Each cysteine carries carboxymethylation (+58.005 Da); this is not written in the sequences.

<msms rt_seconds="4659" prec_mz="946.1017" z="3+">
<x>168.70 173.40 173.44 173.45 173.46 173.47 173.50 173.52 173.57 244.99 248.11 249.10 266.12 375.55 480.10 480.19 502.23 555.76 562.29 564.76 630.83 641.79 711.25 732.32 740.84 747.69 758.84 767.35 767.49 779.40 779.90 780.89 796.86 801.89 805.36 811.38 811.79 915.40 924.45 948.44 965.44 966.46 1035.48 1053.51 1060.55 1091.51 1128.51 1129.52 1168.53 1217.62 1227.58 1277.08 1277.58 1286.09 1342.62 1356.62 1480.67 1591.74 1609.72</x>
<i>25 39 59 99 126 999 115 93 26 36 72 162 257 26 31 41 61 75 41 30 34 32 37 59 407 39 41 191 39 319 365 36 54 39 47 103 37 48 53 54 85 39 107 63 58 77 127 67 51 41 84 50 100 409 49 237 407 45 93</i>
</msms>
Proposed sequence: HQPQEFPTYVEPTNDEICEAFRK (99%)
Monoisotopic mass: 2835.2810 Da
Mass error: +0.8 ppm
Intensity explained: 51%
Bond coverage: 11 of 22
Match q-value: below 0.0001
Precursor neutral mass: 2835.283 Da
Residues whose order the peaks leave open: H1-Q2, P3-F6, P7-T8, P12-T13, C18-K23
Fragment assignments:
811.38	y6
924.45	y7
1053.51	y8
1168.53	y9
641.79	y10^2
1480.67	y12
740.84	y12^2
1609.72	y13
805.36	y13^2
1035.48	y17^2
1286.09	y21^2
266.12	b2
767.35	b6
965.44	b8
1128.51	b9
564.76	b9^2
1227.58	b10
1356.62	b11
732.32	y12-NH3^2
796.86	y13-NH3^2
1277.08	y21-H2O^2
1277.58	y21-NH3^2
248.11	b2-H2O
249.10	b2-NH3
555.76	b9-H2O^2
502.23	internal PQEF

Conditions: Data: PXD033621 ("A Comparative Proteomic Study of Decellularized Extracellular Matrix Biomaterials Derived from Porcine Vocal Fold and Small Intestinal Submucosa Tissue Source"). Material from Sus scrofa was analysed. The digestion used trypsin. Analysis was carried out on Orbitrap Fusion.